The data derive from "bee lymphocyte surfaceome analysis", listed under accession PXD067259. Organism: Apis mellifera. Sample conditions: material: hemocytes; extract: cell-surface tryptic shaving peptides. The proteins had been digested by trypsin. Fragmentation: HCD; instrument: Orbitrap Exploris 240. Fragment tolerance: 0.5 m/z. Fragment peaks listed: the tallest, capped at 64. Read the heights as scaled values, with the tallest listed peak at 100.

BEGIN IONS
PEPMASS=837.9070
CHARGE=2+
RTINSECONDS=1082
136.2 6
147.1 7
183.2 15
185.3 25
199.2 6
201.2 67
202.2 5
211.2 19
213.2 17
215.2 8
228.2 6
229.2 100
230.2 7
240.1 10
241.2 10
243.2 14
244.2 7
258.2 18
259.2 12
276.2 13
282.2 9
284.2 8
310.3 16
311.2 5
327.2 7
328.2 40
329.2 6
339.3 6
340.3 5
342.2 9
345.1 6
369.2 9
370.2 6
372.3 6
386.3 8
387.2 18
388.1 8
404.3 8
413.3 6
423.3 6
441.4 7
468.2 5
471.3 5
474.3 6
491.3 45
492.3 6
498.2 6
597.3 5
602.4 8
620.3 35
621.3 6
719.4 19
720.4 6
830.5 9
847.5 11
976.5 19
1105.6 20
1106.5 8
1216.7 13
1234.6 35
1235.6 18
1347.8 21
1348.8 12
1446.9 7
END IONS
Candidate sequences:
- EVVIEEEQVESQEK [0.99]
Formula: C70H115N17O30; Theoretical neutral mass: 1673.7996 Da; Explained intensity: 71%; Bonds covered: 12 of 13; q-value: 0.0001; Protein match: Uncharacterized protein LOC724160 isoform X1 (724160, A0A7M7FXS7); Position in protein: 170-183; Organism: Apis mellifera; Residues the ladder does not order: E1-V2
Ion assignments: 147.1 y_1, 276.2 y_2, 404.3 y_3, 491.3 y_4, 620.3 y_5, 719.4 y_6, 847.5 y_7, 976.5 y_8, 1105.6 y_9, 1234.6 y_10, 1347.8 y_11, 1446.9 y_12, 229.2 b_2, 328.2 b_3, 441.4 b_4, 258.2 y_2-H2O, 386.3 y_3-H2O, 387.2 y_3-NH3, 474.3 y_4-NH3, 602.4 y_5-H2O, 830.5 y_7-NH3, 1216.7 y_10-H2O, 211.2 b_2-H2O, 310.3 b_3-H2O, 423.3 b_4-H2O, 201.2 a_2, 413.3 a_4, 492.3 y_4 13C, 621.3 y_5 13C, 720.4 y_6 13C, 1106.5 y_9 13C, 1235.6 y_10 13C, 1348.8 y_11 13C